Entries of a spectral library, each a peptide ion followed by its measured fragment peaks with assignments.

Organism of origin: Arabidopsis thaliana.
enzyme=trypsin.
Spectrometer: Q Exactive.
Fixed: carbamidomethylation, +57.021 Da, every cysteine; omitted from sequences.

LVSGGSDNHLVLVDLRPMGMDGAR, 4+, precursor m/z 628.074
303.185   9%
522.308   8%
552.274   74% y10^2
557.307   3%
582.821   3%
596.787   5%
605.795   4%
609.798   5% y11^2
621.383   8%
632.004   4% y17^3
655.239   7%
659.326   5% y12^2
668.359   5%
671.348   3%
699.347   4% y19^3
703.347   3%
715.866   16% y13^2
718.363   8% y20^3
719.392   3%
731.691   4%
737.363   16% y21^3
740.339   4%
742.386   7%
755.353   4%
760.373   26%
765.398   35% y14^2
766.371   100% y22^3
768.316   9%
780.376   3%
799.404   7% y23^3
801.376   6%
811.492   6%
821.944   32% y15^2
826.398   5%
830.438   3%
834.360   18% y8
867.405   12% b9
869.466   3%
890.478   13% y16^2
922.457   4%
927.507   3%
929.492   4%
947.490   8% y17^2
961.500   5%
980.488   7% b10
992.559   8%
995.493   3%
997.972   7%
1004.999   6% y18^2
1025.511   4%
1027.567   8%
1038.477   3%
1041.550   10%
1056.492   3%
1079.542   4% b11
1088.517   5%
1097.521   3%
1109.543   6%
1133.608   10%
1176.569   4%
1192.584   4%
1194.578   21%
1210.594   6%
1227.626   4%
Confidence in the match: almost certain